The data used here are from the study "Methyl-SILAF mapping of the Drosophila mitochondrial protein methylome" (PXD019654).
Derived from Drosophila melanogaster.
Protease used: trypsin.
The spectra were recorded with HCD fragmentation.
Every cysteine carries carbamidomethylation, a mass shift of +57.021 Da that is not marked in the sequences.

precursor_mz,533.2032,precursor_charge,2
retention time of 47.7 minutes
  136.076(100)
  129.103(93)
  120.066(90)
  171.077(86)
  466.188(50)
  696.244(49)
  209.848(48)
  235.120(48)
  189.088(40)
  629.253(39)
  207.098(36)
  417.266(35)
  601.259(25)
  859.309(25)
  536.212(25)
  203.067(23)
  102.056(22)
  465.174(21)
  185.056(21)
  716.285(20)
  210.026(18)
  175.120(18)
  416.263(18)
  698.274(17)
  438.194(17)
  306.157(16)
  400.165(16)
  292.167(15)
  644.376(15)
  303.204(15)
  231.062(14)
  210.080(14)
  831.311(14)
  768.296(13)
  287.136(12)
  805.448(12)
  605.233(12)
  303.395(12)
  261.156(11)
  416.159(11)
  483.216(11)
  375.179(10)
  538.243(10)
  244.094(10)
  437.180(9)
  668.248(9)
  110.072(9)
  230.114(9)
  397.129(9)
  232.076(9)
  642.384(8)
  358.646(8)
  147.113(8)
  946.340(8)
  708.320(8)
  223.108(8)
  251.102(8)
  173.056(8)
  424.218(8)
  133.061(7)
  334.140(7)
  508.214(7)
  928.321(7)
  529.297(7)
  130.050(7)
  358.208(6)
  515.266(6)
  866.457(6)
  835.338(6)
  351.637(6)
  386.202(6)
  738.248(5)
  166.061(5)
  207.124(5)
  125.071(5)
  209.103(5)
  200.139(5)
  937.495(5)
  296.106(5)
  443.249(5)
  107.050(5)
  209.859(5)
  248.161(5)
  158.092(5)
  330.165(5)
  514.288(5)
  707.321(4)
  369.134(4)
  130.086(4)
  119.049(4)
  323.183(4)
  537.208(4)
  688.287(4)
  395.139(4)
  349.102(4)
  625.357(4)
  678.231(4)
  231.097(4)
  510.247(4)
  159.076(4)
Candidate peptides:
#1 DDPHACYST	0.99
Formula: C43H60N12O18S | Calculated mass: 1064.3869 Da | Error: +4.6 ppm | Matched intensity: 42% | Bond coverage: 6 of 8 | From protein: Albumin (ALB, P02769) | Residues: 387-395 | Protein's organism: Bos taurus | Precursor neutral mass: 1064.392 Da | Termini: one end was not made by the enzyme | Order not shown by the fragments: P3-H4
Marked peaks: y(1)-H2O at 102.056 | imm(H) at 110.072 | y(1) at 120.066 | imm(Y) at 136.076 | y(2)-H2O at 189.088 | a(2) at 203.067 | y(2) at 207.098 | b(2) at 231.062 | internal PHA at 306.157 | internal HAC at 369.134 | internal ACY at 395.139 | a(4) at 437.180 | b(4) at 465.174 | internal PHAC at 466.188 | a(5) at 508.214 | b(5) at 536.212 | internal PHACY at 629.253 | a(6) at 668.248 | b(6)-H2O at 678.231 | b(6) at 696.244 | internal PHACYS at 716.285 | a(7) at 831.311 | y(7) at 835.338 | b(7) at 859.309 | b(8)-H2O at 928.321 | b(8) at 946.340